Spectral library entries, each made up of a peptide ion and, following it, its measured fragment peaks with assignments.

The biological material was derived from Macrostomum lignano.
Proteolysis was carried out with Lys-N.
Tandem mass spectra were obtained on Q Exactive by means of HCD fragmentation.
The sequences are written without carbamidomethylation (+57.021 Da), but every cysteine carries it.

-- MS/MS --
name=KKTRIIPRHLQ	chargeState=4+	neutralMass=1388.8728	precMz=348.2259
Product m/z	Relative intensity	Annotation
101.07	201	immonium Q
102.06	266
110.07	999	immonium H
112.09	104	immonium R-NH3
115.09	48
129.10	429	b2++
130.05	791	y1-NH3
147.08	570	y1
180.09	70
212.14	80
222.16	75
243.13	48	y2-NH3
254.16	80	int. PR
257.68	168	b4++
260.16	63	y2
271.67	212
279.18	42
292.72	62
326.22	116
341.72	59
343.97	56	precursor-NH3++++
344.22	42	precursor-NH3++++ isotope
355.72	58
356.90	54
362.25	65	b6-NH3++
362.57	217
366.23	54
368.25	43
369.25	50
371.91	279
377.58	55	b9+++
383.90	66
400.27	105
409.60	44
415.60	79
421.26	70	y10+++
423.78	60
424.78	82
433.29	187
437.77	75
454.26	40
467.32	59
467.82	59
469.26	71
479.31	70
480.32	115
487.82	232
488.83	458	b8-NH3++
493.31	135
497.34	218	b8++
501.82	213
534.85	46
535.85	65
543.36	145
544.36	222
548.84	48
551.87	71
557.35	173	b9-NH3++
565.87	70	b9++
567.37	188
633.35	47	y5-NH3
650.37	73	y5
723.49	46	b6-NH3
823.55	41
P(correct): 99%

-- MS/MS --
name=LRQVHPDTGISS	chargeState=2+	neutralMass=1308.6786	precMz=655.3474
Product m/z	Relative intensity	Annotation
101.07	51	immonium Q
102.06	44
106.05	42	y1
110.07	236	immonium H
115.09	49
116.07	80
120.08	71
129.10	493
130.05	40
133.06	54
136.08	63
141.10	38
147.08	40
156.08	52
159.08	49	int. TG
169.10	43
175.07	65	y2-H2O
175.12	54
178.05	36
187.11	79
193.08	130	y2
201.12	57	int. IS
210.03	48
211.36	54
213.09	99	int. PD
215.14	36
244.13	46
253.17	57	b2-NH3
270.19	44	b2
272.16	37	int. TGI
284.16	57
303.70	48
314.13	84	int. PDT
317.69	86
353.15	79
359.19	40	int. TGIS
371.16	215	int. PDTG
398.25	39	b3
423.73	284	b7++
456.25	178
465.25	117	b8-H2O++
469.33	83	a4
474.26	85	b8++
480.76	80
484.24	110	int. PDTGI
489.74	51
493.76	353	b9-H2O++
497.32	118	b4
502.77	706	b9++
536.31	40
545.31	288
559.31	126	b10++
571.27	46	int. PDTGIS
590.39	45
593.82	89	b11-H2O++
602.83	89	b11++
606.39	170	a5
634.38	999	b5
638.33	48
646.34	64	precursor-H2O++
676.32	142	y7
846.46	93	b7
1004.53	94	b9
1089.62	49
P(correct): 99%

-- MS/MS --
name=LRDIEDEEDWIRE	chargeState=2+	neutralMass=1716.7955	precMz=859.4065
Product m/z	Relative intensity	Annotation
110.07	37
112.09	44	immonium R-NH3
115.09	90
120.08	60
129.10	110
130.07	88
133.06	52
136.08	111
143.12	59
159.09	328	immonium W
166.09	39
171.11	37
175.12	57
178.05	63
197.13	53
201.12	40
211.14	53
228.17	35
253.17	440	b2-NH3
255.11	40
270.19	184	b2
272.18	49
287.14	205	y2-NH3
288.20	166
296.12	39
304.16	124	y2
313.23	45
368.19	242	b3-NH3
385.22	229	b3
400.22	55	y3-NH3
402.24	35
417.25	65	y3
453.28	55
474.28	98
481.28	41	b4-NH3
549.30	35
603.33	999	y4
627.35	155	b5
648.37	53
718.35	158	y5
742.37	603	b6
785.88	181	b12++
794.35	61	y12-NH3++
794.89	616
802.86	33	y12++
829.38	38	y6-H2O
841.89	45
842.39	60
847.40	138	y6
850.40	55	precursor-H2O++
850.90	92	precursor-NH3++
871.42	99	b7
972.46	37	a8
976.44	396	y7
1000.46	99	b8
1043.50	38
1091.47	156	y8
1115.49	781	b9
1220.51	107	y9
1301.56	137	b10
1333.59	115	y10
1414.65	42	b11
1431.59	34	y11-NH3
1448.62	180	y11
P(correct): 99%

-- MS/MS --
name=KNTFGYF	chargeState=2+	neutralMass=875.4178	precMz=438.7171
Product m/z	Relative intensity	Annotation
103.05	38
104.11	18
118.09	14
119.05	32
120.08	999	immonium F
129.10	89
131.05	22
132.10	14
136.08	543	immonium Y
141.10	27
149.06	21
166.09	533	y1
169.10	15
184.07	25
193.10	61	int. GY-CO
208.11	14
209.09	10
216.10	21	int. NT
219.15	10
221.09	16	int. GY
221.13	22	int. TF-CO
225.13	10	b2-H2O
226.12	26	b2-NH3
231.15	11
232.14	10
243.15	70	b2
247.14	31
249.12	19	int. TF
282.16	16
283.14	15
286.18	11
288.13	18	int. TFG-H2O
300.17	32
306.14	28	int. TFG
327.17	12	b3-NH3
329.15	24	y2
344.19	26	b3
361.19	11
406.21	25
420.19	21	int. NTFG
441.21	14
447.24	17
463.23	12
469.21	12	int. TFGY
503.26	12
513.24	16
530.27	32	b5-H2O
531.25	20	b5-NH3
548.28	56	b5
564.28	10
590.37	17
666.33	20
683.35	23	a6
693.34	15	b6-H2O
694.32	19	b6-NH3
711.35	26	b6
P(correct): 95%

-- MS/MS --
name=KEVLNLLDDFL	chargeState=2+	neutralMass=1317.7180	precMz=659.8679
Product m/z	Relative intensity	Annotation
103.05	44
104.11	15
110.07	12
120.08	999	immonium F
129.10	62
132.10	150	y1
136.08	59
159.09	16
165.06	31
178.05	14
182.08	42
183.15	15
184.07	15
185.17	20	int. VL-CO
197.17	25
199.18	16	int. LL-CO
200.14	21	int. LN-CO
201.12	13	int. EV-CO
210.03	12
213.16	15	int. VL
227.18	15	int. LL
228.13	55	int. LN
229.12	34	int. EV
231.06	41	int. DD
235.11	93	int. DF-CO
240.13	32	b2-H2O
258.15	39	b2
263.10	36	int. DF
279.17	115	y2
327.20	22	int. VLN
332.12	15
339.20	28	b3-H2O
341.22	48	int. LNL
342.20	17	int. EVL
344.15	58	int. LDD
349.22	14	b6++
357.21	57	b3
371.23	16
378.13	22	int. DDF
440.29	20	int. VLNL
442.30	18	a4
445.21	13
452.29	18	b4-H2O
457.23	19	int. LLDD
463.22	15
468.25	12
470.30	66	b4
491.21	18	y4-H2O
539.32	12
567.31	80	b5-NH3
569.33	12
571.27	14
584.34	61	b5
652.40	12
669.43	18	a6
680.40	49	b6-NH3
697.43	139	b6
782.51	12	a7
793.48	14	b7-NH3
810.51	42	b7
925.54	35	b8
1023.54	16	b9-NH3
1040.56	172	b9
1187.64	17	b10
P(correct): 99%